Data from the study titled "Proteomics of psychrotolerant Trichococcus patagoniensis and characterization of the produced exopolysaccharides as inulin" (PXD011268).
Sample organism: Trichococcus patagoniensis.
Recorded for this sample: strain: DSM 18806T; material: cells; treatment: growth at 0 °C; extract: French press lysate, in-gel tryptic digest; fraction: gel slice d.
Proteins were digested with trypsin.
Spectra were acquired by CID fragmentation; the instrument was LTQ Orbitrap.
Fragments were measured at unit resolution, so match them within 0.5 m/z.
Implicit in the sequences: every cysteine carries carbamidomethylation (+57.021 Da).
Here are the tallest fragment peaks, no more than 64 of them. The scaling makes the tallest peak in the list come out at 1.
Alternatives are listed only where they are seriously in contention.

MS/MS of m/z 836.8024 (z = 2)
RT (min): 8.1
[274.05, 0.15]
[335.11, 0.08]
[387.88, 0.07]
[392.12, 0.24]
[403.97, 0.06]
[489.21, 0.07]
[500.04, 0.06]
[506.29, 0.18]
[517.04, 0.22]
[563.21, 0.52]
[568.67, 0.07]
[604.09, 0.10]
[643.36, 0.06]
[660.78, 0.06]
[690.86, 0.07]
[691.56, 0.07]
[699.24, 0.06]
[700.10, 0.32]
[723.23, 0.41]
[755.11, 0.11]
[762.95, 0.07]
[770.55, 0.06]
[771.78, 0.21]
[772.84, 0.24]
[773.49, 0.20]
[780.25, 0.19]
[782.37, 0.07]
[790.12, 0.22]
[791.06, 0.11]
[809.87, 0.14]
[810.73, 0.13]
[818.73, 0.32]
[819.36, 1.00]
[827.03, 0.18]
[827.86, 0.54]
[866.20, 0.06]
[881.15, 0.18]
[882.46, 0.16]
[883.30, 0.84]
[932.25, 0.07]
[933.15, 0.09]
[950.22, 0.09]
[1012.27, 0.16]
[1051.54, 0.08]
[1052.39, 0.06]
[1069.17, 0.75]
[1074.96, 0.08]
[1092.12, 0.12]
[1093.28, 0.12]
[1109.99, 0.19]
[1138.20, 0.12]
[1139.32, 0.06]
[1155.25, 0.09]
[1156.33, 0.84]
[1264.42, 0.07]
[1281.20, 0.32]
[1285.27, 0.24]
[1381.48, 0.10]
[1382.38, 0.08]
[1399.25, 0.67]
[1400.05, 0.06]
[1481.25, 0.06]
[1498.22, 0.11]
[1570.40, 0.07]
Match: LCNESGECCGNGCR
Certainty: 99%
Modifications: only the fixed ones
Formula: C59H97N23O26S4
Monoisotopic mass: 1671.5858 Da
Precursor error: +2.7 ppm
Bond coverage: 13 of 13
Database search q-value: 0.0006
Protein: UPF0251 protein C8U37_10850 (C8U37_10850, A0A2T5IL03)
Residues: 96-109
Protein's organism: Trichococcus patagoniensis
Residues whose order the peaks leave open: none
Explained peaks:
[274.05, 0.15] b_2
[335.11, 0.08] y_2
[387.88, 0.07] b_3
[392.12, 0.24] y_3
[403.97, 0.06] unknown
[489.21, 0.07] unknown
[500.04, 0.06] b_4-NH3
[506.29, 0.18] y_4
[517.04, 0.22] b_4
[563.21, 0.52] y_5
[568.67, 0.07] unknown
[604.09, 0.10] b_5
[643.36, 0.06] unknown
[660.78, 0.06] unknown
[690.86, 0.07] unknown
[691.56, 0.07] unknown
[699.24, 0.06] unknown
[700.10, 0.32] y_12²⁺
[723.23, 0.41] y_6
[755.11, 0.11] unknown
[762.95, 0.07] unknown
[770.55, 0.06] unknown
[771.78, 0.21] unknown
[772.84, 0.24] unknown
[773.49, 0.20] unknown
[780.25, 0.19] y_13²⁺
[782.37, 0.07] unknown
[790.12, 0.22] b_7
[791.06, 0.11] b_7 M+1
[809.87, 0.14] unknown
[810.73, 0.13] unknown
[818.73, 0.32] unknown
[819.36, 1.00] unknown
[827.03, 0.18] unknown
[827.86, 0.54] precursor-H2O²⁺
[866.20, 0.06] y_7-NH3
[881.15, 0.18] unknown
[882.46, 0.16] unknown
[883.30, 0.84] y_7
[932.25, 0.07] b_8-H2O
[933.15, 0.09] b_8-NH3
[950.22, 0.09] b_8
[1012.27, 0.16] y_8
[1051.54, 0.08] unknown
[1052.39, 0.06] unknown
[1069.17, 0.75] y_9
[1074.96, 0.08] unknown
[1092.12, 0.12] b_9-H2O
[1093.28, 0.12] unknown
[1109.99, 0.19] unknown
[1138.20, 0.12] y_10-H2O
[1139.32, 0.06] unknown
[1155.25, 0.09] unknown
[1156.33, 0.84] y_10
[1264.42, 0.07] b_11-NH3
[1281.20, 0.32] b_11
[1285.27, 0.24] y_11
[1381.48, 0.10] y_12-H2O
[1382.38, 0.08] unknown
[1399.25, 0.67] y_12
[1400.05, 0.06] y_12 M+1
[1481.25, 0.06] b_13-NH3
[1498.22, 0.11] b_13
[1570.40, 0.07] unknown